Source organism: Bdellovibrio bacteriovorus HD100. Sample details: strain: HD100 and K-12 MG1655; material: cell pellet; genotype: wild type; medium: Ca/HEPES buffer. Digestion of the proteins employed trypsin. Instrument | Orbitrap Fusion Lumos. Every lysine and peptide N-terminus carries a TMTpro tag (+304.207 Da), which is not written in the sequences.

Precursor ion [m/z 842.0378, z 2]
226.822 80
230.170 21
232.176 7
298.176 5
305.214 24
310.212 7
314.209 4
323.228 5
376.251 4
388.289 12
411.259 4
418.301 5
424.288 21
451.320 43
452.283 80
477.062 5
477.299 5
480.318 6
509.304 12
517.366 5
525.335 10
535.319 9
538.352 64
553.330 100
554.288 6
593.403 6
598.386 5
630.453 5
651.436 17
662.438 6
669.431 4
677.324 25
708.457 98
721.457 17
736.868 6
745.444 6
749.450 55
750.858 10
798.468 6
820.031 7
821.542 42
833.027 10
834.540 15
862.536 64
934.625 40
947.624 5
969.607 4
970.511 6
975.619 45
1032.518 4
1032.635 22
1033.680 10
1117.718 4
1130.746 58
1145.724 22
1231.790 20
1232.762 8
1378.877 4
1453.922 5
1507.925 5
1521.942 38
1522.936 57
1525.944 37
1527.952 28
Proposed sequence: FTPVLIGISK (99%)
Modifications: only the fixed ones | Chemical formula: C68[13C]14H137N13[15N]4O19 | Calculated mass: 1682.0628 Da | Mass error: -1.0 ppm | Matched intensity: 67% | Protein: D-alanine--D-alanine ligase (ddl, Q6MQ94) | Organism: Bdellovibrio bacteriovorus | Stretches of unproven order: P3-V4
Matched peaks: y1 +K at 451.320; y2 +S at 538.352; y3 +I at 651.436; y4 +G at 708.457; y5 +I at 821.542; y6 +L at 934.625; y8 +PV at 1130.746; y9 +T at 1231.790; b1 +F at 452.283; b2 +T at 553.330; b4 +PV at 749.450; b5 +L at 862.536; b6 +I at 975.619; b7 +G at 1032.635; b8 +I at 1145.724; b9 +S at 1232.762; b2-H2O at 535.319; a1 at 424.288; a2 at 525.335; a4 at 721.457; a5 at 834.540; a6 at 947.624; precursor-H2O 2+ at 833.027; TPV internal at 298.176; PVL internal at 310.212; TPVL internal at 411.259; PVLIG internal at 480.318; PVLIGI internal at 593.403; cleaved tag at 305.214